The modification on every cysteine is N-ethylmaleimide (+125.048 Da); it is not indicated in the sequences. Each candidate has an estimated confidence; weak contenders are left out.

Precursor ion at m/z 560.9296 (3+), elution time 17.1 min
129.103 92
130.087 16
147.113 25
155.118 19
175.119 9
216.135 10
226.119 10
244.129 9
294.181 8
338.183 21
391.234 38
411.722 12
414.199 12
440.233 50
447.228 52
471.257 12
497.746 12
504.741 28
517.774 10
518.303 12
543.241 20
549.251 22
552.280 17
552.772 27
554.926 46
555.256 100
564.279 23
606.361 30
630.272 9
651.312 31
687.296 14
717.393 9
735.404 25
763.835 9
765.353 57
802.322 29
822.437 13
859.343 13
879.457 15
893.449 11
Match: (+26.02)-KGSDESGDGSESKPFK - 90%
Modified residues: an acetaldehyde adduct on the N-terminus
Mass error: +1.8 ppm
Intensity explained: 64%
Observed mass: 1679.767 Da
Matched peaks: 129.103 (y1-H2O), 130.087 (y1-NH3), 147.113 (y1), 155.118 (b1), 216.135 (internal SK), 294.181 (y2), 391.234 (y3), 411.722 (y7++), 414.199 (b4), 440.233 (y8++), 497.746 (y9++), 543.241 (b5), 554.926 (precursor-H2O+++), 555.256 (precursor-NH3+++), 606.361 (y5), 630.272 (b6), 687.296 (b7), 717.393 (y6-H2O), 735.404 (y6), 763.835 (y15++), 802.322 (b8), 822.437 (y7), 859.343 (b9), 879.457 (y8)

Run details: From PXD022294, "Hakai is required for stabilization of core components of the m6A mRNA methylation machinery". Taxonomy: Drosophila melanogaster. Recorded for this sample: strain: S2R+; material: cells; silac mix: Hakai knockdown (heavy) vs lacZ control knockdown (light), forward. Protease used: trypsin. The measurements used Q Exactive Plus as the mass spectrometer and HCD for fragmentation.